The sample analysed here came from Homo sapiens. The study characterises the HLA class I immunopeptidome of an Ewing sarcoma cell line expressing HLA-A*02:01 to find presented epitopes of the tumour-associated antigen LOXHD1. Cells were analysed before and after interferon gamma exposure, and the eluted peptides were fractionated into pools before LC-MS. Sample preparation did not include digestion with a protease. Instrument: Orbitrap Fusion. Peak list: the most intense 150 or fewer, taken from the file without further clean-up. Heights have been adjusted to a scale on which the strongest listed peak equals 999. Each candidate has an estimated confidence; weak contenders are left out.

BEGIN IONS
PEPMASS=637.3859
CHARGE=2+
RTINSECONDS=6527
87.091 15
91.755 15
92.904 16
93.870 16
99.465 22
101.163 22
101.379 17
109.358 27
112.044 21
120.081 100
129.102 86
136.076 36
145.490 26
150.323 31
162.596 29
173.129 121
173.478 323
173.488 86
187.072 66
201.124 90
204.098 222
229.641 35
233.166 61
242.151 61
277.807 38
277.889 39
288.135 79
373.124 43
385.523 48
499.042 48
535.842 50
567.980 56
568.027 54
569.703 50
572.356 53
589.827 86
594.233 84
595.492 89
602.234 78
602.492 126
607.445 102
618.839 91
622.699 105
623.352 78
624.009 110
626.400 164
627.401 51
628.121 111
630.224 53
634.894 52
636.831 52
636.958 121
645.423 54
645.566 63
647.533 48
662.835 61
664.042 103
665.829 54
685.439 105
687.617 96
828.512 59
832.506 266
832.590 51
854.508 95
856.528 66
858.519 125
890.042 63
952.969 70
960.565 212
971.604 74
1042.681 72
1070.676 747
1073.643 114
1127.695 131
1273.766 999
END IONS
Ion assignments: 204.098 y2, 572.356 y5, 685.439 y6, 832.506 y7, 960.565 y8, 1073.643 y9, 201.124 b2, 858.519 b7, 971.604 b8, 1070.676 b9, 535.842 b9++, 1127.695 b10, 187.072 y2-NH3, 173.129 a2, 1042.681 a9, 1273.766 parent, 120.081 imm. F
Assignment: SLLQFLRLVGQ
Match confidence: 99%
Precursor mass error: +1.4 ppm
Backbone bonds with an ion: 9 of 10
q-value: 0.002
Measured neutral mass: 1272.757 Da